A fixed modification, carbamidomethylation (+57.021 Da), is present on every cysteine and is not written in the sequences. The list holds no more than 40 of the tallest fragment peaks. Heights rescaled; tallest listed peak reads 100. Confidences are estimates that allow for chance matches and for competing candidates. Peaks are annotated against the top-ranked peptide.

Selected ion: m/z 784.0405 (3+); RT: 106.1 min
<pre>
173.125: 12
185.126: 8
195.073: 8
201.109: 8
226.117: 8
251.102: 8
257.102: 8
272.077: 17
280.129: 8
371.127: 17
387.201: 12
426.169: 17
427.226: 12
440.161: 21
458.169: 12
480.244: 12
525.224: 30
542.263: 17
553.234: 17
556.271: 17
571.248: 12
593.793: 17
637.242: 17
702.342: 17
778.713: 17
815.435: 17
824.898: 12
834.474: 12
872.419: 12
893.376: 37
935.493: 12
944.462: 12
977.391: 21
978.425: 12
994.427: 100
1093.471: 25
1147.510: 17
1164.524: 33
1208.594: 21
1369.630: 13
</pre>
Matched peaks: {"y7": 893.376, "y8 +T": 994.427, "y10 +AV": 1164.524, "y15++": 824.898, "b6": 702.342, "b7 +L": 815.435, "b8 +E": 944.462, "y8-NH3": 977.391, "y10-NH3": 1147.510, "y16-H2O++": 872.419, "b4-H2O": 458.169, "b5-H2O": 571.248}
ID: ECVSLLLENGAAVTQQNM[Oxidation]DNK
Estimated probability: 0.90
PTMs: oxidation on M18
Chemical formula: C95H160N28O37S2
Theoretical neutral mass: 2349.0941 Da
Error: +2.4 ppm
Intensity explained: 43%
Residues whose order the peaks leave open: E1-L6, N9-A11, A12-V13, Q15-K21

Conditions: In terms of species, the sample is from Arabidopsis thaliana. Proteins were cut into peptides with trypsin. Which instrument? TripleTOF 5600.